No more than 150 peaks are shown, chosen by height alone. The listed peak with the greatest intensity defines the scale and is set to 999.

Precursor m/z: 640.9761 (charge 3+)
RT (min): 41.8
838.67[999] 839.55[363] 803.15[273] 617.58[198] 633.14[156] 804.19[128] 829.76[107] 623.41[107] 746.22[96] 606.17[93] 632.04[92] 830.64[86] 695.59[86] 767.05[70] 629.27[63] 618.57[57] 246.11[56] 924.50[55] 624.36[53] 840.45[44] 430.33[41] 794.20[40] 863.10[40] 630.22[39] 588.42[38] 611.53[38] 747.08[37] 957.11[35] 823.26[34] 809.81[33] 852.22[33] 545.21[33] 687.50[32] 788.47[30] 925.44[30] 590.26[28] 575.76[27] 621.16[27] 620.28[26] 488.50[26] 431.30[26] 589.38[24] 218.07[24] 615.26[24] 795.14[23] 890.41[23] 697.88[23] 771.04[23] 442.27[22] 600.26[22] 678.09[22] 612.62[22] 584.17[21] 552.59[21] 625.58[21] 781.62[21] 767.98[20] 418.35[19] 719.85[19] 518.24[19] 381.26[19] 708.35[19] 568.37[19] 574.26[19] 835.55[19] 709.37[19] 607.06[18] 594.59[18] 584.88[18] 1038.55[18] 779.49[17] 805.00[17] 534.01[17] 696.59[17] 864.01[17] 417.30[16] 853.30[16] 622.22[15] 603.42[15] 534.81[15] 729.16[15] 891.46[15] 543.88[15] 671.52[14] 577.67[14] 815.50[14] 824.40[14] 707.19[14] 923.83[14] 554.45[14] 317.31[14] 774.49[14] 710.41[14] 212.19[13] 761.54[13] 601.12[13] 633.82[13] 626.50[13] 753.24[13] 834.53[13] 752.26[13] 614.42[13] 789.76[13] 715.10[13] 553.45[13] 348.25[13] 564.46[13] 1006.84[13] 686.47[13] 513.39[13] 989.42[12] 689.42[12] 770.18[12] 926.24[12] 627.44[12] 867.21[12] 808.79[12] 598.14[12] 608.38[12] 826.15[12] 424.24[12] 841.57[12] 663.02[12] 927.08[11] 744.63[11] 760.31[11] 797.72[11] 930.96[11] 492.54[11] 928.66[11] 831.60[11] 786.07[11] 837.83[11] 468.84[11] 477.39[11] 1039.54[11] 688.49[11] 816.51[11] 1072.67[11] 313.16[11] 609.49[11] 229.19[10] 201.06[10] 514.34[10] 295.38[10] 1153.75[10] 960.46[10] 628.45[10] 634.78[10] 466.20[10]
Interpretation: AC[+71.0371]ANTITAEC[+57.0215]KPGDTIGK
Probability: 0.75
Next best: another sequence or form (prob. 0.25)
Neutral mass: 1919.906 Da
Annotation: 838.67: y16^2, 803.15: y15^2 or b15^2, 617.58: y17^3 or b11^2, 829.76: y16-H2O^2 or y16-NH3^2, 746.22: b7 or y14^2, 695.59: y13^2, 246.11: b2, 588.42: y11^2, 687.50: y7, 590.26: y6, 488.50: y9^2, 218.07: a2, 688.49: y7 M+1

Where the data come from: Sample organism: Magallana gigas. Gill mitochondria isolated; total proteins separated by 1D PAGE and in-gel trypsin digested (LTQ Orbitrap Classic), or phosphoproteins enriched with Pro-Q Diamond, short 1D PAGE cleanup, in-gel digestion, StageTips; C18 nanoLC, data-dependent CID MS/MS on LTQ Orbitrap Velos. Conditions of this sample: material: gill mitochondria; extract: phosphoprotein-enriched mitochondrial proteins. Protein digestion was performed with trypsin. Ions fragmented via CID. Low-resolution MS/MS; allow 0.5 m/z on fragment masses.